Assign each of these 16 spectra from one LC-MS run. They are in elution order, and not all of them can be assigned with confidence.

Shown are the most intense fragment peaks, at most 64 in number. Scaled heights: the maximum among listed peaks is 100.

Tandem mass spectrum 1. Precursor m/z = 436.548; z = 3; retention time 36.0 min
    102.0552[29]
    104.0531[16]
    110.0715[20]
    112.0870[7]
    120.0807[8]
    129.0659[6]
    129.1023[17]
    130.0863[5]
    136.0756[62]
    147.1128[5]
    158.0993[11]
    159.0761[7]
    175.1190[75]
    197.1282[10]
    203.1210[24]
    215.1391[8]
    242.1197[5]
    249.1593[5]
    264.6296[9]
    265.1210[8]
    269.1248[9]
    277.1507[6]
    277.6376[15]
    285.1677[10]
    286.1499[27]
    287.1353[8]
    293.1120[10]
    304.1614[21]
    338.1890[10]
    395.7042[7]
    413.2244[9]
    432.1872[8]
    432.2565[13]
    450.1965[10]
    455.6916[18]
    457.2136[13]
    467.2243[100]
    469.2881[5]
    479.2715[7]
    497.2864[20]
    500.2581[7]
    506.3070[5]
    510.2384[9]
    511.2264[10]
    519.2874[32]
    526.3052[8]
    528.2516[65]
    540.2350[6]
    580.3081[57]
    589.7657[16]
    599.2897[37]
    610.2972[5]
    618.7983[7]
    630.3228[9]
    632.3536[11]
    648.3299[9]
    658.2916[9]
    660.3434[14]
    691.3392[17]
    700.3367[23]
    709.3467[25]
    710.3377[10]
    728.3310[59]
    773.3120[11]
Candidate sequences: unidentified

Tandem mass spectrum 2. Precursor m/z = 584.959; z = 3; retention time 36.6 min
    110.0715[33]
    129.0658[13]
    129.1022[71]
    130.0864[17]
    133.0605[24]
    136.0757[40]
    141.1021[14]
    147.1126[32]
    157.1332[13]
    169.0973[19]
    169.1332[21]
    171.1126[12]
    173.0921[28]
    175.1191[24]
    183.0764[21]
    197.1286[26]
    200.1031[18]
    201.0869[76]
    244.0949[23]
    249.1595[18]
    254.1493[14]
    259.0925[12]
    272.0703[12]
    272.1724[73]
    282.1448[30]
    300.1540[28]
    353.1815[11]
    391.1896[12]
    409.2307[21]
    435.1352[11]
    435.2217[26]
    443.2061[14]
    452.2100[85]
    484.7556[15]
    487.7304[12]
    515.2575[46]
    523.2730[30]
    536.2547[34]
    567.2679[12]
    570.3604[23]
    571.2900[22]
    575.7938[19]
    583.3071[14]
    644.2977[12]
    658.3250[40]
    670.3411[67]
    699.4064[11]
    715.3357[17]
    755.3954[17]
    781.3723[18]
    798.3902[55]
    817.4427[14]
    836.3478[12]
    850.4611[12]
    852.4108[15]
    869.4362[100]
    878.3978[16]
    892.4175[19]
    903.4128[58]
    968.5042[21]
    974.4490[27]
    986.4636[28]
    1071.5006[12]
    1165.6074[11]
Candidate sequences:
1) DQSSAVTDVQANRPHK	about even
Fragment matches: immonium H 110.07, y1-18 129.10, y1-17 130.09, y1 147.11, b2 244.09, y10^2 583.31, y14^2 755.40, y7 850.46, b9 903.41, y10 1165.61

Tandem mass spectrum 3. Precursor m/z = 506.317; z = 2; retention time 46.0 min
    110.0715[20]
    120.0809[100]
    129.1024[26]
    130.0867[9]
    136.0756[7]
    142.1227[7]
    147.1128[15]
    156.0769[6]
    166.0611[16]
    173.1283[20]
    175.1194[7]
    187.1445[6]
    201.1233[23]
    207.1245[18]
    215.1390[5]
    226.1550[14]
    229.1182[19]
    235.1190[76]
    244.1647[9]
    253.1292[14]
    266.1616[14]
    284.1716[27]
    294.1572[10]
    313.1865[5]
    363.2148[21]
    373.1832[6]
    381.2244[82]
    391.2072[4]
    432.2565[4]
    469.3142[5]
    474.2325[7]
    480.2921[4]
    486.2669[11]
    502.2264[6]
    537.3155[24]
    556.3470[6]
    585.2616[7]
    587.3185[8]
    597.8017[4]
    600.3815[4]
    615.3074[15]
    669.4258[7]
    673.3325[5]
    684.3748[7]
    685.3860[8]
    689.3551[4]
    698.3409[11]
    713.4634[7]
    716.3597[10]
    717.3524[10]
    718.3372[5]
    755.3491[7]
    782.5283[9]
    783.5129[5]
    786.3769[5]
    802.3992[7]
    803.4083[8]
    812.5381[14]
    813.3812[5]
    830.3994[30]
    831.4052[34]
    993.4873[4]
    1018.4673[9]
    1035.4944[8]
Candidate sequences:
1) VELLSPKPK with an M+1 precursor	highly likely
Theoretical neutral mass: 1009.6172 Da
Fragment matches: y1-18 129.10, y1-17 130.09, y1 147.11, a2 201.12, y2-18 226.16, b2 229.12, y2 244.16, y4 469.31, y5 556.35, y6 669.43, y7 782.53

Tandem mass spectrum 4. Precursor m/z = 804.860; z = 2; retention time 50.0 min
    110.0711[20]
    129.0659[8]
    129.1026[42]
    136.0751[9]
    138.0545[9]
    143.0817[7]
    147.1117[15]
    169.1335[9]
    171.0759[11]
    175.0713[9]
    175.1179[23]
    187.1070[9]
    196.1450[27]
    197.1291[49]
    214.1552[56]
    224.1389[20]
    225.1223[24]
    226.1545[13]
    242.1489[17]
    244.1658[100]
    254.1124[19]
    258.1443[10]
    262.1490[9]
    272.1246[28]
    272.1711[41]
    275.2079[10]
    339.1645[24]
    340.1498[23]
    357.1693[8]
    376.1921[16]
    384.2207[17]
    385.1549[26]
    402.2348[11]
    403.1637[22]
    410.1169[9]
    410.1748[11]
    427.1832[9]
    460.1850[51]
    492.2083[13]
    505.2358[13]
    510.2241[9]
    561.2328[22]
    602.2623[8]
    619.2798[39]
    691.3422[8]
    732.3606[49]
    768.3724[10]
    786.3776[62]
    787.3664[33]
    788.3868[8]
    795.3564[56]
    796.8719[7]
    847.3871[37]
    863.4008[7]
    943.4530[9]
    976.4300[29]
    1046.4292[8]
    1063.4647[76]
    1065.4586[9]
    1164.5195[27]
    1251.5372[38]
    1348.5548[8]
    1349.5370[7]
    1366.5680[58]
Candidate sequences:
1) QLDSTSEDLNENSR with an M+1 precursor	almost certain
Theoretical neutral mass: 1606.7071 Da
Fragment matches: y1 175.12, a2 214.16, b2-18 224.14, b2-17 225.12, b2 242.15, y2 262.15, b3-18 339.16, b3-17 340.15, y3 376.19, b4-17 427.18, y4 505.24, y5 619.28, y6 732.36, p-18^2 795.36, y7 847.39, y8 976.43, y9-17 1046.43, y9 1063.46, y10 1164.52, y11 1251.54, y12-18 1348.55, y12-17 1349.54, y12 1366.57

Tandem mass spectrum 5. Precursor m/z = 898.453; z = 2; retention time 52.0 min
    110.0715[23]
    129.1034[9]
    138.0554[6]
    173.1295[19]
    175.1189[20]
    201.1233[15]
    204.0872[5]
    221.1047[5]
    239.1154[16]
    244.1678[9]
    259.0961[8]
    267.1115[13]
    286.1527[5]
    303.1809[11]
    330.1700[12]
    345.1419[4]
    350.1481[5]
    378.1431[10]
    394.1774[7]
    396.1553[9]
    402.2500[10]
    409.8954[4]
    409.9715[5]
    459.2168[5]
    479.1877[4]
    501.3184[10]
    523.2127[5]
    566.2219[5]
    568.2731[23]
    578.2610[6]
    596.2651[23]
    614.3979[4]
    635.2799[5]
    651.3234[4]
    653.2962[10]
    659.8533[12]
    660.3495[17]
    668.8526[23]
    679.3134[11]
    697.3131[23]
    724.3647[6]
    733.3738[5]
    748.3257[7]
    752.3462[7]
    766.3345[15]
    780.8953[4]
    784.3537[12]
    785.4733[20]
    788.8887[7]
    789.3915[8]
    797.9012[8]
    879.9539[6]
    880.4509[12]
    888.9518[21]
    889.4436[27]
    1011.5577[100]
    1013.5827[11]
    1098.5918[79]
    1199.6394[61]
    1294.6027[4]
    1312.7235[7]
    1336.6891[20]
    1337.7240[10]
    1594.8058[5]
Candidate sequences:
1) TVEEHTSPEGNIVVQR with an M+1 precursor	almost certain
Theoretical neutral mass: 1793.8908 Da
Fragment matches: immonium H 110.07, a2 173.13, y1 175.12, b2 201.12, internal HT-18 221.10, internal HT 239.12, internal EH 267.11, y2-17 286.15, y2 303.18, b3 330.17, internal EEH-18 378.14, internal EEH 396.16, y3 402.25, b4 459.22, y4 501.32, a5 568.27, b5-18 578.26, b5 596.27, y5 614.40, y12-18^2 659.85, y12-17^2 660.35, y12^2 668.85, b6-18 679.31, b6 697.31, y13-18^2 724.36, y13^2 733.37, b7-18 766.33, b7 784.35, y7 785.47, y14-18^2 788.89, y14-17^2 789.39, y14^2 797.90, p-18^2 888.95, p-17^2 889.44, y9 1011.56, y10 1098.59, y11 1199.64, b12 1294.60, y12 1336.69, y14 1594.81

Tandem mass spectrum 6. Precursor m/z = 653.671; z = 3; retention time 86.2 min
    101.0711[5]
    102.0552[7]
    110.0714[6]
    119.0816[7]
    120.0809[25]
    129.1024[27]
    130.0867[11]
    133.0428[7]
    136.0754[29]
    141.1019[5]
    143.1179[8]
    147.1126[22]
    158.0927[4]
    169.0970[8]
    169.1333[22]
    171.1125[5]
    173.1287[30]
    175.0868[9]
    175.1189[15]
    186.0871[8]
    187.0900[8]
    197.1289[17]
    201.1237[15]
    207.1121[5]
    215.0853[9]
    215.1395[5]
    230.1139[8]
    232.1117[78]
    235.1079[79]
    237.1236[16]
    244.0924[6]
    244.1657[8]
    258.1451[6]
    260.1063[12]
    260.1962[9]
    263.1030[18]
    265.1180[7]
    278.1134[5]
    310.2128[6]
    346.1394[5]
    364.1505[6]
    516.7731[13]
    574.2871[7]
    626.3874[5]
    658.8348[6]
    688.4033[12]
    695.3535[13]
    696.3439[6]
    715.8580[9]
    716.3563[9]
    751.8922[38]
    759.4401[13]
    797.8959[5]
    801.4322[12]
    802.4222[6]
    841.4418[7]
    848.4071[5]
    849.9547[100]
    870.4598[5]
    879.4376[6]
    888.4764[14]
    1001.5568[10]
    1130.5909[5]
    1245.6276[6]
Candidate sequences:
1) C[Carbamidomethyl]VPVLLEDREEASTALR with an M+1 precursor	highly likely
Theoretical neutral mass: 1956.9939 Da
Fragment matches: immonium E 102.06, a1 133.04, y1-17 158.09, y1 175.12, a2 232.11, b2 260.11, internal PVL 310.21, y9^2 516.77, y10^2 574.29, y12^2 695.35, y13^2 751.89, y14^2 801.43, y15-17^2 841.44, y15^2 849.95

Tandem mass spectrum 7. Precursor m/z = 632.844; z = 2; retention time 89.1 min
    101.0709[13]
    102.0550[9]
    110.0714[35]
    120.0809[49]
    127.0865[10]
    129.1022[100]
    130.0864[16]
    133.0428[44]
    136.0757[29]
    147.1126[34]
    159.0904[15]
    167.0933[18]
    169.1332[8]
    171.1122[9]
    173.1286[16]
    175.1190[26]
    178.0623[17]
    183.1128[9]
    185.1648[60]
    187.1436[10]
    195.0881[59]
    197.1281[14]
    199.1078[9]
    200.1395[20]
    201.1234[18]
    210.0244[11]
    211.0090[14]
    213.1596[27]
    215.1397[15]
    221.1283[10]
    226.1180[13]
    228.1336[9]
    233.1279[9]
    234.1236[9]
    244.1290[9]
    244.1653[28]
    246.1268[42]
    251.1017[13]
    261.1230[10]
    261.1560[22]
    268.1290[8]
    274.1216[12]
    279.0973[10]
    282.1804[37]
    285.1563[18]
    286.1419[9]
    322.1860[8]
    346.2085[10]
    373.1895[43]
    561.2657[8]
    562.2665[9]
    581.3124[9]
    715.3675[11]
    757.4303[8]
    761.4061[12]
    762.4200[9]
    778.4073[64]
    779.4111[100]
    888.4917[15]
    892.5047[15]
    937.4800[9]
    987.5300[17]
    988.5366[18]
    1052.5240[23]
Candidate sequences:
1) LVC[Carbamidomethyl]IPTSFQAK with an M+1 precursor	almost certain
Theoretical neutral mass: 1262.6693 Da
Fragment matches: immonium Q 101.07, immonium F 120.08, y1-18 129.10, y1-17 130.09, immonium C(cam) 133.04, y1 147.11, a2 185.16, y2-18 200.14, y2-17 201.12, b2 213.16, internal PTS-18 268.13, internal PTS 286.14, y3 346.21, b3 373.19, internal PTSFQ 561.27, internal PTSFQ M+1 562.27, y7 778.41, y7 M+1 779.41

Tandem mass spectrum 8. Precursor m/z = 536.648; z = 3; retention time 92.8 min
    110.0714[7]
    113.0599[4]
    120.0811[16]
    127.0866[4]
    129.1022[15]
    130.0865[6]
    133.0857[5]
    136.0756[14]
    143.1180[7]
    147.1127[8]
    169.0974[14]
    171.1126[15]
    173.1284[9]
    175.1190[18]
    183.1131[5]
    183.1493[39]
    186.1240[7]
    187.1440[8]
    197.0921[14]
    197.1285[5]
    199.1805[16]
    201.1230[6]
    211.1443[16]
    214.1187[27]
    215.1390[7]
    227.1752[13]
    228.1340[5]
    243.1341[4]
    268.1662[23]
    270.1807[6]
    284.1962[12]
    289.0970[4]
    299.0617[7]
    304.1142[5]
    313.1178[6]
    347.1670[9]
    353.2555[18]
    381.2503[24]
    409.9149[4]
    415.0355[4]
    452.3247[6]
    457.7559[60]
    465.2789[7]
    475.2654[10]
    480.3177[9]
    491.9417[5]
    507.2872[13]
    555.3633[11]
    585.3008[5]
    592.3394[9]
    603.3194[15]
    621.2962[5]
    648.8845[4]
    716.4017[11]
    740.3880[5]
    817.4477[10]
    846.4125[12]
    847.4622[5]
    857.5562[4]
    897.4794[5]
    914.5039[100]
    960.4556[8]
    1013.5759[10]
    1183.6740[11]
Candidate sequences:
1) VNPLGLVPTIQKGDR with an M+1 precursor	almost certain
Theoretical neutral mass: 1605.9202 Da
Fragment matches: internal LG-28 143.12, internal LG 171.11, y1 175.12, internal PL-28 183.15, a2 186.12, internal TI-28 187.14, b2-17 197.09, internal VP 197.13, internal PL 211.14, b2 214.12, internal TI 215.14, internal PLG 268.17, internal GLV 270.18, internal LGL 284.20, y3 347.17, internal PLGL 381.25, y8^2 457.76, y13^3 465.28, y4 475.27, internal PLGLV 480.32, y9^2 507.29, y5-18 585.30, y11^2 592.34, y5 603.32, y12^2 648.88, y6 716.40, y7 817.45, y8-17 897.48, y8 914.50, y9 1013.58, y11 1183.67

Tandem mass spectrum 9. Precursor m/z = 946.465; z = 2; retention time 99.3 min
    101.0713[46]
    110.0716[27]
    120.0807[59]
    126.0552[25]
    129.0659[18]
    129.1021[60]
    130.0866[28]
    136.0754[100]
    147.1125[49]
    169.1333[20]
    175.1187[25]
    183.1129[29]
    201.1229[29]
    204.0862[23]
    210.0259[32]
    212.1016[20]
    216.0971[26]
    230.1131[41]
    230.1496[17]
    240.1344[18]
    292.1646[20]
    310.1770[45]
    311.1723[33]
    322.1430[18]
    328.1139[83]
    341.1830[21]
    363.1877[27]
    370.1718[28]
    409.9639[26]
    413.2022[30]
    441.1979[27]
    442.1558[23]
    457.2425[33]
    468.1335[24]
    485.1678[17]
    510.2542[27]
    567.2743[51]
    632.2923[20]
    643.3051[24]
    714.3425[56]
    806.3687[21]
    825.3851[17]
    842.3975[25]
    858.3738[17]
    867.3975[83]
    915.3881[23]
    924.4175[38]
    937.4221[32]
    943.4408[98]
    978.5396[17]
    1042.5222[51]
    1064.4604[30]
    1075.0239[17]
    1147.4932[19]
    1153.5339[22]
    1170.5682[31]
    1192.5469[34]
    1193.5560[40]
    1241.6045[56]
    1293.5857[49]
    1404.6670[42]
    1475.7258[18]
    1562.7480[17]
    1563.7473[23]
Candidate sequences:
1) VTQSAYAQVTQFGFSEK with an M+1 precursor	almost certain
Theoretical neutral mass: 1889.9159 Da
Fragment matches: immonium Q 101.07, immonium F 120.08, y1-18 129.10, y1-17 130.09, immonium Y 136.08, y1 147.11, b2-18 183.11, b2 201.12, internal TQ-18 212.10, internal QS 216.10, internal TQ 230.11, b3-18 311.17, y3 363.19, y4 510.25, y5 567.27, b6-18 632.29, y6 714.34, y7-17 825.39, y7 842.40, y8 943.44, y9 1042.52, y10-17 1153.53, y10 1170.57, y11 1241.60, y12 1404.67, y13 1475.73, y14 1562.75, y14 M+1 1563.75

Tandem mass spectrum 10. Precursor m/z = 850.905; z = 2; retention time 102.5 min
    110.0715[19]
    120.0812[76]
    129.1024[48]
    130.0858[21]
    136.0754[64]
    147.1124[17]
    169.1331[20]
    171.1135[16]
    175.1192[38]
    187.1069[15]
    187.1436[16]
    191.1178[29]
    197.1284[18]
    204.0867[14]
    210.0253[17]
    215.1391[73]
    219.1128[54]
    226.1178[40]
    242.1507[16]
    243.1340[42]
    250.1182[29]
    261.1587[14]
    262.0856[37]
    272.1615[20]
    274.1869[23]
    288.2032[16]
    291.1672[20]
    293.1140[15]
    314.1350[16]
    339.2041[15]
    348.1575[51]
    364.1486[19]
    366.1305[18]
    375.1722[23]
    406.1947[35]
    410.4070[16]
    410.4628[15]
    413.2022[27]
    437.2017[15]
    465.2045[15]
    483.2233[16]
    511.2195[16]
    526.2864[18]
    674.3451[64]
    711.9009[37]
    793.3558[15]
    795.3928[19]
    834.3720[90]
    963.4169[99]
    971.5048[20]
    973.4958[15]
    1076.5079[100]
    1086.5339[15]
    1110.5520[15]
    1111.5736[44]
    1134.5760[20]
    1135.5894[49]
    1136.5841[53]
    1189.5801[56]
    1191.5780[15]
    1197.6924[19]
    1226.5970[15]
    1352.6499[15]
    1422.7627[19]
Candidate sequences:
1) FAEYLLEC[Carbamidomethyl]PSSEVR with an M+1 precursor	almost certain
Theoretical neutral mass: 1698.7923 Da
Fragment matches: immonium F 120.08, immonium Y 136.08, y1 175.12, a2 191.12, b2 219.11, y2 274.19, b3 348.16, internal AEY 364.15, internal EYL 406.19, a4 483.22, b4 511.22, y6 674.35, y7 834.37, y8 963.42, y9 1076.51, y10 1189.58, y11 1352.65

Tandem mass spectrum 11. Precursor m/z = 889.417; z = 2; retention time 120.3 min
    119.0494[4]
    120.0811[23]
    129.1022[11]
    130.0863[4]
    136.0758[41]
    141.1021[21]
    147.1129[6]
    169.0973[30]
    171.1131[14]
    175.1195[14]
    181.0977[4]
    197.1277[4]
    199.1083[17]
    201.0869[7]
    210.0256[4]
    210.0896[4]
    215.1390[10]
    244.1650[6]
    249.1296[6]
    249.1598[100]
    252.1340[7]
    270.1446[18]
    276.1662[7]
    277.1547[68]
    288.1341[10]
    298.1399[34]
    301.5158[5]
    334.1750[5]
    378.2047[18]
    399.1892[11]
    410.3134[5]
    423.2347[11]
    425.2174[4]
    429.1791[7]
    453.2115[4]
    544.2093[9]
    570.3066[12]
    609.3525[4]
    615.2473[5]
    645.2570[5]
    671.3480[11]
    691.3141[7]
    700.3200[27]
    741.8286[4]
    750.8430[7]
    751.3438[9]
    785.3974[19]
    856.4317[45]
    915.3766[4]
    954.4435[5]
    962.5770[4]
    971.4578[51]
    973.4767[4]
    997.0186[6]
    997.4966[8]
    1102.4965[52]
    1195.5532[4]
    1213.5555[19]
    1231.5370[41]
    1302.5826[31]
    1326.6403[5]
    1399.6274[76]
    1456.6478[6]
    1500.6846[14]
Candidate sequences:
1) YITPAEMDANTFFTR with an M+1 precursor	almost certain
Theoretical neutral mass: 1775.8189 Da
Fragment matches: immonium F 120.08, immonium Y 136.08, internal PA-28 141.10, internal PA 169.10, internal TP-28 171.11, y1 175.12, internal TP-18 181.10, internal IT-18 197.13, internal TP 199.11, internal AE 201.09, internal IT 215.14, a2 249.16, internal TPA-18 252.13, internal TPA 270.14, y2 276.17, b2 277.15, internal PAE 298.14, b3 378.20, internal TPAE 399.19, y3 423.23, internal PAEM 429.18, internal PAEMD 544.21, y4 570.31, internal PAEMDA 615.25, y5 671.35, y12-18^2 691.31, y12^2 700.32, y13-18^2 741.83, y13^2 750.84, y13^2 M+1 751.34, y6 785.40, y7 856.43, y8-17 954.44, y8 971.46, y9 1102.50, y10 1231.54, y11 1302.58, y12 1399.63, y13 1500.68

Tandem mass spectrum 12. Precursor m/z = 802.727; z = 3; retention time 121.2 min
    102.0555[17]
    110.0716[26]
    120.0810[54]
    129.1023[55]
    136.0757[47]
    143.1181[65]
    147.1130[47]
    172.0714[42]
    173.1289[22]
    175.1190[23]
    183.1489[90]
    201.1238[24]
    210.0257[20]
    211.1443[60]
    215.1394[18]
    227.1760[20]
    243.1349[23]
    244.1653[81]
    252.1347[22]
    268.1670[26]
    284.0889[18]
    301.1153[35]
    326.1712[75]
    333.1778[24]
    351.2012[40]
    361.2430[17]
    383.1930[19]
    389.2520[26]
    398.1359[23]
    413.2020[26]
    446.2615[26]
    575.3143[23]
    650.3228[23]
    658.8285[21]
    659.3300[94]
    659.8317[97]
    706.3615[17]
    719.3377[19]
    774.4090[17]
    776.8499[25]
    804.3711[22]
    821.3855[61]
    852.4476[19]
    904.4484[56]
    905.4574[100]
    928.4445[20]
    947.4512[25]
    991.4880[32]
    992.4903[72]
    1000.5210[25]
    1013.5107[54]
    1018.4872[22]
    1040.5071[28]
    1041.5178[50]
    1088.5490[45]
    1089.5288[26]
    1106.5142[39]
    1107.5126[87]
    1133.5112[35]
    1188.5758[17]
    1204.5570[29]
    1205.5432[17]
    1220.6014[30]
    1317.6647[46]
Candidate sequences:
1) GHNIGNLDPLGIADADLC[Carbamidomethyl]SEVPK with an M+1 precursor	almost certain
Theoretical neutral mass: 2404.1693 Da
Fragment matches: immonium E 102.06, immonium H 110.07, y1-18 129.10, y1 147.11, y2 244.17, internal PLG 268.17, internal LDP 326.17, internal DPLG 383.19, internal SEVP 413.20, y12-18^2 650.32, y12^2 659.33, y12^2 M+1 659.83, b7 706.36, y6 719.34, b8-17 804.37, b8 821.39, y8 947.45, y19^2 992.49, b10-18 1013.51, y9 1018.49, y20-17^2 1040.51, b11 1088.55, y10 1133.51, y11 1204.56

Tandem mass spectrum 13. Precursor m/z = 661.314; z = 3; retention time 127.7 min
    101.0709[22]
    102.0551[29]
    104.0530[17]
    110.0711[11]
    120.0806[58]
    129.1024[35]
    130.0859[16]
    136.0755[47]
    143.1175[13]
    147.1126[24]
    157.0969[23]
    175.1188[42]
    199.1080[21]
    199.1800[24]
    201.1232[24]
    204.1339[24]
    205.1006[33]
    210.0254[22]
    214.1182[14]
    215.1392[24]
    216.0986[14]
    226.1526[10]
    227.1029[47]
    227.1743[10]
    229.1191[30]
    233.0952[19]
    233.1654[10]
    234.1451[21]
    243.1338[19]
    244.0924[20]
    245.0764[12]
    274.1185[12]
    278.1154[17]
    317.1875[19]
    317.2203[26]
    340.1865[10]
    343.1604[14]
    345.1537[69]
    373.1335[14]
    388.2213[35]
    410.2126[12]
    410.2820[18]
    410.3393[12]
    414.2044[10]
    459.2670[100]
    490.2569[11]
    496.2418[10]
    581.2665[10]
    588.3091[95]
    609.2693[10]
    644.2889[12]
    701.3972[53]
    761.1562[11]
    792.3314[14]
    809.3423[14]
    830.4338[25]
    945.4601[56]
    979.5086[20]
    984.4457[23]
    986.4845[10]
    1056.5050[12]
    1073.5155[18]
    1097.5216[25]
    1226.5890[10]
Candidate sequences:
1) TMYNVEAVQDELEAAAAR with an M+1 precursor	almost certain
Theoretical neutral mass: 1979.9259 Da
Fragment matches: immonium Q 101.07, immonium E 102.06, immonium M 104.05, immonium Y 136.08, y1 175.12, a2 205.10, internal AAA 214.12, b2 233.10, y3 317.19, internal NVE 343.16, internal QDE 373.13, y5 459.27, y6 588.31, b5 609.27, y7 701.40, b7-17 792.33, b7 809.34, y8 830.43, y9 945.46, y10-17 1056.51, y10 1073.52, y12-17 1226.59

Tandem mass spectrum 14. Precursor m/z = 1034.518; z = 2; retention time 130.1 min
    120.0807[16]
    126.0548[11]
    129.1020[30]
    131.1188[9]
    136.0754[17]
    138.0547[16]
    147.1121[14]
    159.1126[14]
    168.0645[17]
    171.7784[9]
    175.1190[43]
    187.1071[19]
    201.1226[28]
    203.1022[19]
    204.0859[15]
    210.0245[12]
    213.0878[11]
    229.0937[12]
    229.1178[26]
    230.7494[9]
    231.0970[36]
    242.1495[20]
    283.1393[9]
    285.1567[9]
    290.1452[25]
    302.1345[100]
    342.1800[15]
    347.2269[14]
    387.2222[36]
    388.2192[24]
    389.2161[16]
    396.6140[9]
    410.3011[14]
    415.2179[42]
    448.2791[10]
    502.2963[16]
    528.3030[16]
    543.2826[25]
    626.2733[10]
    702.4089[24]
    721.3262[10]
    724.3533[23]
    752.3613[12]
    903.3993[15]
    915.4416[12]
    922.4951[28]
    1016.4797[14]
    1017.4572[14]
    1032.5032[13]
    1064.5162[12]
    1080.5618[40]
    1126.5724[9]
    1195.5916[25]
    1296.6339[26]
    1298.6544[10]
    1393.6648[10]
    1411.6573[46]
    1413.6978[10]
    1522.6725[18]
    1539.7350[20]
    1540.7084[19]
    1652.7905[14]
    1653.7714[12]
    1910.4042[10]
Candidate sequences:
1) SVDILQDTN[Deamidated]GTGYSILVDR with an M+1 precursor	highly likely
Theoretical neutral mass: 2066.0168 Da
Fragment matches: immonium Y 136.08, a2 159.11, y1 175.12, b2 187.11, internal SI 201.12, internal DI 229.12, internal LQ 242.15, y2 290.15, b3 302.13, a4 387.22, y3 389.22, b4 415.22, y4 502.30, b5 528.30, y6 702.41, y8 922.50, y10 1080.56, y11 1195.59, y12 1296.63, y13-18 1393.66, y13 1411.66, y14-17 1522.67, y14 1539.74, y15 1652.79

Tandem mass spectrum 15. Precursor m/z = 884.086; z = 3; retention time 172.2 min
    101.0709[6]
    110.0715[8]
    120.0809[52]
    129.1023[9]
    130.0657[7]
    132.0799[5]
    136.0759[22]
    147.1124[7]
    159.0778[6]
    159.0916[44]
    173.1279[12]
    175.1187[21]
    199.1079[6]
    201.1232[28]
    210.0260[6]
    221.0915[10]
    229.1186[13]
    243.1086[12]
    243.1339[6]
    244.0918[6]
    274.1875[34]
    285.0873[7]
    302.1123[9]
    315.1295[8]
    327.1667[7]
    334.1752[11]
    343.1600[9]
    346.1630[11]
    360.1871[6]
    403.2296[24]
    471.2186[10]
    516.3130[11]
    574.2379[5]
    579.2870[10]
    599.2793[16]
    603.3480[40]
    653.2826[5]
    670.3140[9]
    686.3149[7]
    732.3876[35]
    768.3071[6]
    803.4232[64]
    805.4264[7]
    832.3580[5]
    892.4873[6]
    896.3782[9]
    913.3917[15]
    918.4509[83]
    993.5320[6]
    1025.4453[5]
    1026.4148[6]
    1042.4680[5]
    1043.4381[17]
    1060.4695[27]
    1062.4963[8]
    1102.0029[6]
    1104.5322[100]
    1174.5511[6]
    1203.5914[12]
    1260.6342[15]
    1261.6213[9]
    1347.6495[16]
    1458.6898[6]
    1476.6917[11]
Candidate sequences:
1) DLNQQADQFIESGVWDAESIEVR with an M+1 precursor	almost certain
Theoretical neutral mass: 2648.2354 Da
Fragment matches: immonium Q 101.07, immonium F 120.08, immonium W 159.09, y1 175.12, a2 201.12, b2 229.12, internal NQ 243.11, internal IE 243.13, internal DQ 244.09, y2 274.19, internal WD 302.11, internal QAD 315.13, b3 343.16, y3 403.23, b4 471.22, y4 516.31, b5 599.28, y5 603.35, b6-17 653.28, b6 670.31, y6 732.39, b7-17 768.31, y7 803.42, b8-17 896.38, b8 913.39, y8 918.45, b9-18 1042.47, b9-17 1043.44, b9 1060.47, y9 1104.53, y10 1203.59, y12 1347.65, y13-18 1458.69, y13 1476.69

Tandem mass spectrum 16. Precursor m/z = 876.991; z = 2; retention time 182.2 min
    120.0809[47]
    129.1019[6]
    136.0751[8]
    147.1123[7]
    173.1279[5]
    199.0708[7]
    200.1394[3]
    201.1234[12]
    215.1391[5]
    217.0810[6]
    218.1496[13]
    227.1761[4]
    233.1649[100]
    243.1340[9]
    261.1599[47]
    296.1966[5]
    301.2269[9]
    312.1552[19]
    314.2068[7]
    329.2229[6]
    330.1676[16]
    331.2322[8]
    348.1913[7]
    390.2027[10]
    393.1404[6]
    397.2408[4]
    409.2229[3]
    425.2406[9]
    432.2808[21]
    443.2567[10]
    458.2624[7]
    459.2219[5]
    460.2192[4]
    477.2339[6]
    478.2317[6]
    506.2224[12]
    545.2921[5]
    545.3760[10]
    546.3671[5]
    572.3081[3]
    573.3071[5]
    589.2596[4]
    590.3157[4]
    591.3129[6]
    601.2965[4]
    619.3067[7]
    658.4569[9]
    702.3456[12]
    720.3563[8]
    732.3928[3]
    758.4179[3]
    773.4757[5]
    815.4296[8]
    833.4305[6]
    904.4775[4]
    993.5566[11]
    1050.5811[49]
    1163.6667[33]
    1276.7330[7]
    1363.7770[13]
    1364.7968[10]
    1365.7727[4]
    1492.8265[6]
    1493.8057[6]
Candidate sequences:
1) FIESLLGGYDIITLAK	more likely than not
Fragment matches: immonium F 120.08, y1-18 129.10, immonium Y 136.08, y1 147.11, internal ES-18 199.07, y2-18 200.14, y2-17 201.12, internal IT 215.14, internal ES 217.08, y2 218.15, internal LL 227.18, a2 233.16, internal IE 243.13, b2 261.16, internal IES-18 312.16, y3-17 314.21, internal IES 330.17, y3 331.23, b3 390.20, internal GGYD 393.14, y4 432.28, b4-18 459.22, b4 477.23, b5-18 572.31, b5 590.32, y6 658.46, y7 773.48, y9 993.56, y10 1050.58, y11 1163.67, y12 1276.73, y13 1363.78, y14 1492.83

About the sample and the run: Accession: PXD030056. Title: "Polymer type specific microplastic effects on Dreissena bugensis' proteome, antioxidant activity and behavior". The sample originates from Dreissena rostriformis bugensis. Conditions of this sample: material: digestive gland. Proteolysis was carried out with trypsin. The measurements were made on Q Exactive HF-X.